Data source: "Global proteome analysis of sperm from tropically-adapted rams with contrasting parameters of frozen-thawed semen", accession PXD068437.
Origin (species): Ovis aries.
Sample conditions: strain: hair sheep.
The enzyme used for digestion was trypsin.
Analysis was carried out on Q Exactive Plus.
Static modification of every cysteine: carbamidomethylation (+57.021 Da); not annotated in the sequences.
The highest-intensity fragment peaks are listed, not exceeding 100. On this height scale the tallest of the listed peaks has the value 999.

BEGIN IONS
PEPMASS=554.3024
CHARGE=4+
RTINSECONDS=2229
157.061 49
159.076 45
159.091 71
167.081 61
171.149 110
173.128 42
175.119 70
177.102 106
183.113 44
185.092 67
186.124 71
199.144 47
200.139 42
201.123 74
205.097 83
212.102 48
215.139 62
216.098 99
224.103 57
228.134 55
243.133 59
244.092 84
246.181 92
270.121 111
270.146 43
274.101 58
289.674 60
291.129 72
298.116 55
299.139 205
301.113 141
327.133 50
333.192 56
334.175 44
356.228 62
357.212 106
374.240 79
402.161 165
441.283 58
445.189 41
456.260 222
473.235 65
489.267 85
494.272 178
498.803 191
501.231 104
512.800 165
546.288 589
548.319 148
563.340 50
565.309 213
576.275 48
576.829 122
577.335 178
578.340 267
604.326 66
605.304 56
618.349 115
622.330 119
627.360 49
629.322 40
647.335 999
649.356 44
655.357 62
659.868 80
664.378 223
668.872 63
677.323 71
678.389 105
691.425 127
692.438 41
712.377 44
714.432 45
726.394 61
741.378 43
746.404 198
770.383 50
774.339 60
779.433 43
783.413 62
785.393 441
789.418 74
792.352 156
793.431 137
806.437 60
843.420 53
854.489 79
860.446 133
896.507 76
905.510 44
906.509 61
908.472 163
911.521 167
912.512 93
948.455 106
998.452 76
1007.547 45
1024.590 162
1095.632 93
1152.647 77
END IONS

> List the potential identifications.
- KAGIAHLYGIAGTTNVTGDQVK (confident, 99%)

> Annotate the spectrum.
246.181  y(2)
374.240  y(3)
489.267  y(4)
546.288  y(5)
647.335  y(6)
746.404  y(7)
860.446  y(8)
200.139  b(2)
441.283  b(5)
578.340  b(6)
289.674  b(6)^2+
691.425  b(7)
854.489  b(8)
456.260  b(9)^2+
1024.590  b(10)
512.800  b(10)^2+
1095.632  b(11)
548.319  b(11)^2+
1152.647  b(12)
576.829  b(12)^2+
627.360  b(13)^2+
356.228  y(3)-H2O
357.212  y(3)-NH3
629.322  y(6)-H2O
843.420  y(8)-NH3
183.113  b(2)-NH3
618.349  b(13)-H2O^2+
668.872  b(14)-H2O^2+
159.076  GT internal
173.128  VT-CO internal
201.123  VT internal
216.098  TN internal
228.134  QV internal
244.092  DQ internal
274.101  TGD internal
301.113  GDQ internal
334.175  LYG internal
402.161  TGDQ internal
Looks chimeric with: SDLEVAGYVR/2 at m/z 554.79, with y(1) 175.119, b(4) 445.189, y(4) 494.272, y(5) 565.309, y(6) 664.378, y(8) 906.509